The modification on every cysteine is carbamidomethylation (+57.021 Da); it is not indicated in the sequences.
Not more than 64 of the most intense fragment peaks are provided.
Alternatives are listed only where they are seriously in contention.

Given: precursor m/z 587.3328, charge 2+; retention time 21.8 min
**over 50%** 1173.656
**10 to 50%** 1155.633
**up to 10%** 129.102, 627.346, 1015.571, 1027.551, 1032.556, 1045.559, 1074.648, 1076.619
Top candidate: LIREDKSNAK
Reliability: low, 60%
Other contenders: something unlisted (low, 40%)
Precursor neutral mass: 1172.651 Da
Marked peaks:
ion	m/z
y(1)-H2O	129.102
b(5)	627.346
b(9)	1027.551
prec	1173.656

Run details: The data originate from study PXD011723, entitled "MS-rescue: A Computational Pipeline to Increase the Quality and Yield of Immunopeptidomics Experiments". The origin of the sample is Homo sapiens. The sample: strain: Jurkat; material: cells; health: T-cell acute lymphoblastic leukemia; treatment: lysis with sodium deoxycholate; dose: 0.25% (w/v); extract: HLA class I immunoprecipitation (W6/32); fraction: pooled odd fractions. No enzymatic digestion preceded the measurement of these peptides. Instrument of acquisition: Orbitrap Fusion Lumos.